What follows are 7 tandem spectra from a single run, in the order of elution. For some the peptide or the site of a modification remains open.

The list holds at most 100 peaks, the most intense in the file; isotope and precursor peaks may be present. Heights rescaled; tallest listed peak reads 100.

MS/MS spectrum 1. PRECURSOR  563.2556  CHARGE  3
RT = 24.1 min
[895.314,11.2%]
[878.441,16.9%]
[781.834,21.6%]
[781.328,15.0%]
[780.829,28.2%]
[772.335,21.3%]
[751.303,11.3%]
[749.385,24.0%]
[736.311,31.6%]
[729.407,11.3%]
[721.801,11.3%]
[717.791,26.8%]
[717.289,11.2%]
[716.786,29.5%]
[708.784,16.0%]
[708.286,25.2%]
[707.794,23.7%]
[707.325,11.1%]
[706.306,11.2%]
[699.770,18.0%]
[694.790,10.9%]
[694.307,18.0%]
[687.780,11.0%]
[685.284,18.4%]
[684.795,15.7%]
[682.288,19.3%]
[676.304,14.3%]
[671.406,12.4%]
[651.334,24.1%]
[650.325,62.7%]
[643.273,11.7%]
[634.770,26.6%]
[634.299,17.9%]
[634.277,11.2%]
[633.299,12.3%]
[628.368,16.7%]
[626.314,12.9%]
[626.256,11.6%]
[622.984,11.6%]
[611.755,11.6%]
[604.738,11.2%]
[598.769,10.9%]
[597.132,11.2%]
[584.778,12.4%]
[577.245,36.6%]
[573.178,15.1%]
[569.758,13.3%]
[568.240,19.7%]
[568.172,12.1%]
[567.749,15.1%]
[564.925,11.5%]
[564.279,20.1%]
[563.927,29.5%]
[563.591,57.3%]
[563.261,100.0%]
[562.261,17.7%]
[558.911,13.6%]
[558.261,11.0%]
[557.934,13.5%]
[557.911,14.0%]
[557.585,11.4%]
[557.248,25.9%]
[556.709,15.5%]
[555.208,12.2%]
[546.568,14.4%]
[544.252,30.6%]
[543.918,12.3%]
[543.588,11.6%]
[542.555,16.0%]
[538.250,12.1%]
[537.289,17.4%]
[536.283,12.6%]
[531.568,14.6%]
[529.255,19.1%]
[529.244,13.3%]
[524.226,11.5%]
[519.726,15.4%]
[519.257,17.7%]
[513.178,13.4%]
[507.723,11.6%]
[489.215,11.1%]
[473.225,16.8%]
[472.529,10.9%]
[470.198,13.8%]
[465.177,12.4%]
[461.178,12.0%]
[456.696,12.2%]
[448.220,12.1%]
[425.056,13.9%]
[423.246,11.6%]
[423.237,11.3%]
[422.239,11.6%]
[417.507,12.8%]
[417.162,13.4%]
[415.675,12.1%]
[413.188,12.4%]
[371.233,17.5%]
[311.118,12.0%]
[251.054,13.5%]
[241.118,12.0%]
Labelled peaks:
  422.24 y3
  536.28 y4
  650.33 y5
  749.39 y6
  878.44 y7
  628.37 b5
  519.73 b8++
  519.26 y4-NH3
  633.30 y5-NH3
  461.18 b7-H2O++
  557.25 prec-H2O+++
  557.59 prec-H2O+++ isotope
  651.33 y5 isotope
Likeliest peptide: KKELEEEVNNFQK with an iron(III) ion in place of three protons (+52.911 Da) (unlocalised) (0.90)

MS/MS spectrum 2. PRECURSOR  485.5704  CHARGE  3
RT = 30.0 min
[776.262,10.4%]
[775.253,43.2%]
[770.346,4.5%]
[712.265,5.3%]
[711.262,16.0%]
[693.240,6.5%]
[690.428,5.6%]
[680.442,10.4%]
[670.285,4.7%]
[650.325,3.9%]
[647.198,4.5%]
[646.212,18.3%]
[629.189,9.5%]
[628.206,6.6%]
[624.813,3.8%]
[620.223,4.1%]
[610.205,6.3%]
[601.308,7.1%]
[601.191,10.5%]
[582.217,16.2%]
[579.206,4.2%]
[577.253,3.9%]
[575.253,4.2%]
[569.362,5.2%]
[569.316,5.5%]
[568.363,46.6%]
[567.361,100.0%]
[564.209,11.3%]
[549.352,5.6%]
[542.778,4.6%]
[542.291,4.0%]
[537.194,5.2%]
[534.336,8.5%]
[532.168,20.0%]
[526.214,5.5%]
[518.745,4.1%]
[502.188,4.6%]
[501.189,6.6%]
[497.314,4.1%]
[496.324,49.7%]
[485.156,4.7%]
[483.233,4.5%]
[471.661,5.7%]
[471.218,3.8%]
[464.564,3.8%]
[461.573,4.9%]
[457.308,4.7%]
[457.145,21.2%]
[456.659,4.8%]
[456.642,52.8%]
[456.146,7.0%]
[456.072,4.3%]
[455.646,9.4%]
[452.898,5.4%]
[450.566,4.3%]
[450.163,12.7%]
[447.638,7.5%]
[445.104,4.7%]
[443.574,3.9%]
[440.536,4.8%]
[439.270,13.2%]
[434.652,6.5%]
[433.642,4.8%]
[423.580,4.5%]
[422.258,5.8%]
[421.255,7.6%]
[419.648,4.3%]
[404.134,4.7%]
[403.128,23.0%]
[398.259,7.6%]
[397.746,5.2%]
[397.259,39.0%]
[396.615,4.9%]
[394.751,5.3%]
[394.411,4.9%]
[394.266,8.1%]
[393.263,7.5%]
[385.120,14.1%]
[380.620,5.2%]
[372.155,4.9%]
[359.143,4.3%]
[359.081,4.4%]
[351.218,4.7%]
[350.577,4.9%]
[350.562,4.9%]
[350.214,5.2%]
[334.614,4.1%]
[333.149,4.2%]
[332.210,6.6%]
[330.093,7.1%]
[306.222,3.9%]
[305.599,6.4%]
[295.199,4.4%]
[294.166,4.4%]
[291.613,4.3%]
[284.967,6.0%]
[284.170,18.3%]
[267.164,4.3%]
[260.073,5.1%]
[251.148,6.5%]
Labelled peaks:
  284.17 y2
  397.26 y3
  496.32 y4
  567.36 y5
  680.44 y6
  403.13 b4
  532.17 b5
  646.21 b6
  775.25 b7
  332.21 y6-NH3++
  385.12 b4-H2O
  582.22 b6-CH4SO
  628.21 b6-H2O
  629.19 b6-NH3
  251.15 internal LH
  421.26 internal AVLH
  398.26 y3 isotope
  404.13 b4 isotope
  568.36 y5 isotope
  569.36 y5 2nd isotope
  776.26 b7 isotope
Likeliest peptide: (pyro)-EGSM(ox)ENEIAVLHK (0.75)

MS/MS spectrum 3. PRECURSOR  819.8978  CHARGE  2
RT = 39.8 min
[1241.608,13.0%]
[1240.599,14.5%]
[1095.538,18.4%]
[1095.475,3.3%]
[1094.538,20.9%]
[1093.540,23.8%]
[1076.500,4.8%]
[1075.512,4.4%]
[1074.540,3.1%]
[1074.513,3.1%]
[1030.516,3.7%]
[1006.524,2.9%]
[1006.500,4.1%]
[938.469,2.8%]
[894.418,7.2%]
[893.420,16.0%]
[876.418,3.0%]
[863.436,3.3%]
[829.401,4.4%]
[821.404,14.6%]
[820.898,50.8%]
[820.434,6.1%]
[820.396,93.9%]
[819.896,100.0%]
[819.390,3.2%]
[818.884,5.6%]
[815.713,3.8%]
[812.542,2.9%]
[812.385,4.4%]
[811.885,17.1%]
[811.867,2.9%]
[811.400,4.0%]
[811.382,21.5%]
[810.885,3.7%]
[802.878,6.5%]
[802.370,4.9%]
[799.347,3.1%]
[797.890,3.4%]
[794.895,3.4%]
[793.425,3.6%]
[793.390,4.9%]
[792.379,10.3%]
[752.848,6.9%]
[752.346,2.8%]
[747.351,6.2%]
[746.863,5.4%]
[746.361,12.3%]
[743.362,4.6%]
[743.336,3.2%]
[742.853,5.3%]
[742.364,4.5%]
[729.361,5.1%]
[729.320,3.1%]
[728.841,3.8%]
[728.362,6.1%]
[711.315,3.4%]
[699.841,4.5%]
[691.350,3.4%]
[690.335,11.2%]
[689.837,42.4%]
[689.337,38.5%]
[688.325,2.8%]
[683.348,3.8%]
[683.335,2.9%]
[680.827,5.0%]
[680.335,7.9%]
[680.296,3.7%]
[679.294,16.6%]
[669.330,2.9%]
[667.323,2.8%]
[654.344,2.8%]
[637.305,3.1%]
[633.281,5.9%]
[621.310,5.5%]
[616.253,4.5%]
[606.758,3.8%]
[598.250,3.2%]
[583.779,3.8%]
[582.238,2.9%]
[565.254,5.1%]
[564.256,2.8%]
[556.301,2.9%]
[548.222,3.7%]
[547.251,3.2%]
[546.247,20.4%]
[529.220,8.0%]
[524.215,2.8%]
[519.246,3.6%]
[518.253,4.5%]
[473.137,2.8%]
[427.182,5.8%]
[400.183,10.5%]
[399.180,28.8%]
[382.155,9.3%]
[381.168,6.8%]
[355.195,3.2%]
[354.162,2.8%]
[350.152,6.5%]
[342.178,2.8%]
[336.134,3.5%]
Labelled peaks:
  350.15 y3
  565.25 y5
  679.29 y6
  792.38 y7
  893.42 y8
  1006.50 y9
  1093.54 y10
  1240.60 y11
  689.34 y12++
  399.18 b3
  546.25 b4
  633.28 b5
  746.36 b6
  1074.54 b9
  742.36 b13++
  548.22 y5-NH3
  1075.51 y10-H2O
  1076.50 y10-NH3
  680.34 y12-H2O++
  680.83 y12-NH3++
  381.17 b3-H2O
  382.16 b3-NH3
  529.22 b4-NH3
  616.25 b5-NH3
  728.36 b6-H2O
  829.40 b7-H2O
  518.25 a4
  810.89 prec-H2O++
  811.38 prec-NH3++
  819.90 prec++
  400.18 b3 isotope
  547.25 b4 isotope
  680.30 y6 isotope
  689.84 y12++ isotope
  690.34 y12++ 2nd isotope
  729.36 b6-H2O isotope
  811.89 prec-NH3++ isotope
  812.39 prec-NH3++ 2nd isotope
  820.40 prec++ isotope
  820.90 prec++ 2nd isotope
  821.40 prec++ 3rd isotope
  894.42 y8 isotope
  1094.54 y10 isotope
  1095.54 y10 2nd isotope
  1241.61 y11 isotope
Likeliest peptide: FNHFSLTLNTNHGH (0.99)

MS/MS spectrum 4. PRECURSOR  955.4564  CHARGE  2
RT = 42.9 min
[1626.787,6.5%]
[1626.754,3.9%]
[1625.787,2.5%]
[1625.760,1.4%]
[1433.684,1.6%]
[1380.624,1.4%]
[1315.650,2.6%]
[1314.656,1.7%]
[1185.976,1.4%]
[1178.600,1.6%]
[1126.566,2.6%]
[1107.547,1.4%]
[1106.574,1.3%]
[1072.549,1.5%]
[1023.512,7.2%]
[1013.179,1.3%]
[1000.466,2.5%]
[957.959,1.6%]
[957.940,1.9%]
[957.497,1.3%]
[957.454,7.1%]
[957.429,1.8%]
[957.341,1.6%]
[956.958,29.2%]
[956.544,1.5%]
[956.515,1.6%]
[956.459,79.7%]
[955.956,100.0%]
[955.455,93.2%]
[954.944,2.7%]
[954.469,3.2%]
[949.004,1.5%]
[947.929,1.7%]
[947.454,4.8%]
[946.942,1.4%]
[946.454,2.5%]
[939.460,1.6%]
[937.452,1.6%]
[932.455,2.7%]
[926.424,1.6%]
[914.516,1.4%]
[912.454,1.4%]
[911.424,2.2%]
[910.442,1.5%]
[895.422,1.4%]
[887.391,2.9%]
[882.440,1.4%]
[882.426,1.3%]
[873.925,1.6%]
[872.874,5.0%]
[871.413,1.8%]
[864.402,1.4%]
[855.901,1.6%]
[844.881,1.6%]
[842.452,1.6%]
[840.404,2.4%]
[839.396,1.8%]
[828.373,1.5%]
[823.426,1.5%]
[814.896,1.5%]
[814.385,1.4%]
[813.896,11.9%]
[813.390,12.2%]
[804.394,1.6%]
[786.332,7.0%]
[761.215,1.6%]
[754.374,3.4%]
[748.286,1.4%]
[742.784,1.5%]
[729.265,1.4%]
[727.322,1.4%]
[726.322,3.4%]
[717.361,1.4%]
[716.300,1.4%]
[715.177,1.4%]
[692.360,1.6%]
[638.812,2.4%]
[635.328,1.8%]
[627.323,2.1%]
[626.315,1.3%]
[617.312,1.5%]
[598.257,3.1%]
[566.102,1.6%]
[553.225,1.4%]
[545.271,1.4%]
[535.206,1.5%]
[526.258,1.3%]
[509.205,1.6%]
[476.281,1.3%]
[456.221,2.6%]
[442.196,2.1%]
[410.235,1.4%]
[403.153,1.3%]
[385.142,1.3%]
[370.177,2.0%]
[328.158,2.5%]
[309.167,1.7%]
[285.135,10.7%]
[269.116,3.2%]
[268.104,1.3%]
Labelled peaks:
  328.16 y3
  456.22 y4
  786.33 y8
  887.39 y9
  1000.47 y10
  1625.79 y16
  813.39 y16++
  285.14 b2
  598.26 b5
  726.32 b6
  839.40 b7
  910.44 b8
  1023.51 b9
  553.23 y5-H2O
  804.39 y16-H2O++
  1106.57 b10-H2O
  1107.55 b10-NH3
  1178.60 b11-NH3
  882.44 a8
  946.45 prec-H2O++
  946.94 prec-NH3++
  955.46 prec++
  626.32 internal PSEQLA
  727.32 b6 isotope
  813.90 y16++ isotope
  955.96 prec++ isotope
  956.46 prec++ 2nd isotope
  956.96 prec++ 3rd isotope
Likeliest peptide: FHPSEQLALTASGDQTAH (0.99)

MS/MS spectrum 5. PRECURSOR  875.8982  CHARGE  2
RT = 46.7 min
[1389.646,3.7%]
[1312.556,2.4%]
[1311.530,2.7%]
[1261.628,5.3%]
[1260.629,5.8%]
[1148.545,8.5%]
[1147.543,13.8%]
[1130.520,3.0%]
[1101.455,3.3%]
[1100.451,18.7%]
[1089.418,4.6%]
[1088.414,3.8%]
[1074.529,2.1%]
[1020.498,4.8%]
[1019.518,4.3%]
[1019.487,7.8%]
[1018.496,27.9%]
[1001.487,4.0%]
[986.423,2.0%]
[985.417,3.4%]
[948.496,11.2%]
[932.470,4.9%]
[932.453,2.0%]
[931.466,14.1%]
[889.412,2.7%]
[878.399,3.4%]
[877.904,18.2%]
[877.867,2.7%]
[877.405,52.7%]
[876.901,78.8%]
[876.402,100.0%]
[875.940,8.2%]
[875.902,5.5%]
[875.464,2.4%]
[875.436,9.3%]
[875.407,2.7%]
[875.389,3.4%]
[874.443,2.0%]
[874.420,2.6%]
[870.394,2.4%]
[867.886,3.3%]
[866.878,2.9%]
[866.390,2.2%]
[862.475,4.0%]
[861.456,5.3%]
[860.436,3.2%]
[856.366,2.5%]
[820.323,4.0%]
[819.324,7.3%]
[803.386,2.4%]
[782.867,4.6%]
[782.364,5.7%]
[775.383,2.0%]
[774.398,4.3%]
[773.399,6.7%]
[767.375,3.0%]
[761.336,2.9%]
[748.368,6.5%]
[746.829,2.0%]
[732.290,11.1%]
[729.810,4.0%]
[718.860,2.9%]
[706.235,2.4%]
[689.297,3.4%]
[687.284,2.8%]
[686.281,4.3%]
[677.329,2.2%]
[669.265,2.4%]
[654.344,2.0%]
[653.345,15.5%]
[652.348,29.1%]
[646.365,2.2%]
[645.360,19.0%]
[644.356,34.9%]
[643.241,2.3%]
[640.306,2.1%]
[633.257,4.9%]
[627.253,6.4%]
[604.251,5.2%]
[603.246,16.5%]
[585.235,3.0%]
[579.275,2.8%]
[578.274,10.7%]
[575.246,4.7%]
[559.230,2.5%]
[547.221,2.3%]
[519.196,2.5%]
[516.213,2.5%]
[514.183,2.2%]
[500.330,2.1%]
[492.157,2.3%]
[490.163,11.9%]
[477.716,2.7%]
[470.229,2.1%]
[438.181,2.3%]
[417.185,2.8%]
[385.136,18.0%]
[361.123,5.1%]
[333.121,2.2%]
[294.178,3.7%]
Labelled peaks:
  644.36 y5
  773.40 y6
  931.47 y8
  1018.50 y9
  1147.54 y10
  1260.63 y11
  782.36 y13++
  361.12 b3
  490.16 b4
  603.25 b5
  732.29 b6
  819.32 b7
  1001.49 y9-NH3
  1130.52 y10-NH3
  585.24 b5-H2O
  1088.41 b10-H2O
  333.12 a3
  866.39 prec-H2O++
  866.88 prec-NH3++
  875.39 prec++
  417.19 internal C(pam)EL
  604.25 b5 isotope
  645.36 y5 isotope
  646.37 y5 2nd isotope
  774.40 y6 isotope
  782.87 y13++ isotope
  820.32 b7 isotope
  932.47 y8 isotope
  1089.42 b10-H2O isotope
  1148.55 y10 isotope
  1261.63 y11 isotope
Likeliest peptide: DAC(pam)ELESGTEPC(pam)VVR picked at isotope +1 (0.99)

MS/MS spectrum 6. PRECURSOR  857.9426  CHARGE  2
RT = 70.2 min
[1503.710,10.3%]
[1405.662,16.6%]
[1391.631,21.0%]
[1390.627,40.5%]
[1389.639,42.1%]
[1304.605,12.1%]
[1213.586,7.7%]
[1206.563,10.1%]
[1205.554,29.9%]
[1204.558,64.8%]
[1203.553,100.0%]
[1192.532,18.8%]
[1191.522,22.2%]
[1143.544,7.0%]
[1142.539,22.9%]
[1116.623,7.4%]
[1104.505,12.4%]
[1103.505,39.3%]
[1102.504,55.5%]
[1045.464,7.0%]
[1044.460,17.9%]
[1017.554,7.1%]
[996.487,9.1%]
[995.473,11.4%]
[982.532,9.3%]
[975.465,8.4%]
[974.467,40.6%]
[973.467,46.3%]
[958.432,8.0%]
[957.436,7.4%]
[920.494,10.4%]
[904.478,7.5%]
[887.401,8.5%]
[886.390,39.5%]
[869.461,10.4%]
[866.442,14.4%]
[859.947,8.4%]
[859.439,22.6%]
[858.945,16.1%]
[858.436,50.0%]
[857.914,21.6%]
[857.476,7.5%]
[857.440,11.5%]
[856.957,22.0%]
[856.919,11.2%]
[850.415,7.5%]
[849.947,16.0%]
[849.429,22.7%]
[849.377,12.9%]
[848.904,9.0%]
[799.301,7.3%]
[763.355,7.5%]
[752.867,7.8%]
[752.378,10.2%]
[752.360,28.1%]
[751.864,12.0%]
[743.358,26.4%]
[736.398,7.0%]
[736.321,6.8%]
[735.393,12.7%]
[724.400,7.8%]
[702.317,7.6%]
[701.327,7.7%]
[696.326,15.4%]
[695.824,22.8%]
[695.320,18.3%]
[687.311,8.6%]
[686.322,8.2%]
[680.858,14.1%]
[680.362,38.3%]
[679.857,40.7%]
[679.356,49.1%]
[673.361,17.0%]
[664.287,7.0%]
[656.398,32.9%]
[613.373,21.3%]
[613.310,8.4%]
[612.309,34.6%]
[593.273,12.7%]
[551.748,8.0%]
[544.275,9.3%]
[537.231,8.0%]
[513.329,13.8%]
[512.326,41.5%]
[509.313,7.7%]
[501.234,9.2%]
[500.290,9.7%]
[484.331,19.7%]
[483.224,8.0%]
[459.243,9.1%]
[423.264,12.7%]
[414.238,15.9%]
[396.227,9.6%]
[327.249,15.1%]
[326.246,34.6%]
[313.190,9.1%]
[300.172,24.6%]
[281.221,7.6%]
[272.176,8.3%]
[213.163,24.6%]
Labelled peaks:
  423.26 y3
  673.36 y5
  973.47 y8
  1102.50 y9
  551.75 y9++
  1203.55 y10
  1389.64 y11
  695.32 y11++
  751.86 y12++
  213.16 b2
  326.25 b3
  512.33 b4
  613.37 b5
  593.27 y10-H2O++
  686.32 y11-H2O++
  743.36 y12-NH3++
  724.40 b6-H2O
  484.33 a4
  849.43 prec-NH3++
  327.25 b3 isotope
  513.33 b4 isotope
  695.82 y11++ isotope
  696.33 y11++ 2nd isotope
  974.47 y8 isotope
  975.47 y8 2nd isotope
  1103.51 y9 isotope
  1104.51 y9 2nd isotope
  1204.56 y10 isotope
  1205.55 y10 2nd isotope
  1206.56 y10 3rd isotope
Likeliest peptide: VIIWTEN(deam)GQSYIYK (0.85); VIIWTENGQ(deam)SYIYK (0.10)
The doubt is over which residue is modified.

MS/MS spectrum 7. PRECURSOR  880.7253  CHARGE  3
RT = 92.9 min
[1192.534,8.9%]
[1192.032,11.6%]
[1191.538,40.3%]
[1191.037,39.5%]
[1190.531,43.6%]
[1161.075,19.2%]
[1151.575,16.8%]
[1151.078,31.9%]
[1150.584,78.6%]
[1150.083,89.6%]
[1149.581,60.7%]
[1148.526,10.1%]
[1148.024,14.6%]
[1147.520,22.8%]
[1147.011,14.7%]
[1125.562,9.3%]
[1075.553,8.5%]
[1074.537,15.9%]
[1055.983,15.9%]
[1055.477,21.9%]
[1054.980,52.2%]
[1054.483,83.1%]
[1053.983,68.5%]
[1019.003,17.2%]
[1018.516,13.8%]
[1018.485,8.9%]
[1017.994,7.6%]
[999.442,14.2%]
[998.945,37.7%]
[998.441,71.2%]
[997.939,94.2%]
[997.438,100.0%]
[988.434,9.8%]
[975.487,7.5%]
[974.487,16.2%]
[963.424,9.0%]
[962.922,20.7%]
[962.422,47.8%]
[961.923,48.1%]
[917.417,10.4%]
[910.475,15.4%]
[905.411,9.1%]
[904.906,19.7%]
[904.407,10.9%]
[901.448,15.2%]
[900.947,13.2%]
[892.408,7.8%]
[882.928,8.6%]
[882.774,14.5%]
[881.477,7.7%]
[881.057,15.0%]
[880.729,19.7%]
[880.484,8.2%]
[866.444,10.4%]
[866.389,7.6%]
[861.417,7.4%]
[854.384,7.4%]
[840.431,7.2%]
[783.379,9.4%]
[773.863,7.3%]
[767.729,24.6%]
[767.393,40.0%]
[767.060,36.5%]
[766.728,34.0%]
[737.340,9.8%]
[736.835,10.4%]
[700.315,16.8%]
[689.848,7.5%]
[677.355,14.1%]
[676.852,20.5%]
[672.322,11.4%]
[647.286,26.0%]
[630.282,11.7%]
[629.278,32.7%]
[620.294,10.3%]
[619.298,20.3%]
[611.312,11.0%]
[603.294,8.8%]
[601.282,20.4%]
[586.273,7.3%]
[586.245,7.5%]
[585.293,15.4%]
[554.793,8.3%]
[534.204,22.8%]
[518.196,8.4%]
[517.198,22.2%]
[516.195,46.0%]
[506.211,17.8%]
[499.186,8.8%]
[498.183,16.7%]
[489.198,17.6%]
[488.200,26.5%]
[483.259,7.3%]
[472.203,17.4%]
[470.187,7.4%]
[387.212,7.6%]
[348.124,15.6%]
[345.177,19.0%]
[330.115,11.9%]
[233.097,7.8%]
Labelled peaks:
  472.20 y4
  586.25 y5
  736.84 y13++
  904.41 y16++
  961.92 y17++
  997.44 y18++
  1053.98 y19++
  1147.01 y20++
  1190.53 y21++
  348.12 b3
  534.20 b4
  647.29 b5
  988.43 y18-H2O++
  330.12 b3-H2O
  516.20 b4-H2O
  629.28 b5-H2O
  700.32 b6-H2O
  904.91 b16-H2O++
  233.10 a2
  506.21 a4
  517.20 b4-H2O isotope
  630.28 b5-H2O isotope
  737.34 y13++ isotope
  905.41 b16-H2O++ isotope
  962.42 y17++ isotope
  962.92 y17++ 2nd isotope
  963.42 y17++ 3rd isotope
  997.94 y18++ isotope
  998.44 y18++ 2nd isotope
  998.95 y18++ 3rd isotope
  1054.48 y19++ isotope
  1054.98 y19++ 2nd isotope
  1055.48 y19++ 3rd isotope
  1147.52 y20++ isotope
  1148.02 y20++ 2nd isotope
  1148.53 y20++ 3rd isotope
  1191.04 y21++ isotope
  1191.54 y21++ 2nd isotope
  1192.03 y21++ 3rd isotope
Likeliest peptide: EMSWIADTYASTIGHYDINAHAC(pam) (0.90)

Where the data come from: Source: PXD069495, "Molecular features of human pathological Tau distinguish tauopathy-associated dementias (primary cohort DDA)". The biological source of the sample is Homo sapiens. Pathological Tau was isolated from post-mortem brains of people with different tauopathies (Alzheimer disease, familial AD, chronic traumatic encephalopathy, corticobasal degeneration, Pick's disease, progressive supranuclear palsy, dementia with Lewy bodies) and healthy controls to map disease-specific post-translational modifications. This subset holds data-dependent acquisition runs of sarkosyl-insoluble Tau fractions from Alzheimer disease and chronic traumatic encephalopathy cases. Experimental condition: material: cerebral cortex; clinical group: chronic traumatic encephalopathy; extract: sarkosyl-insoluble fraction. The digesting enzyme was trypsin. The instrument used was timsTOF Pro.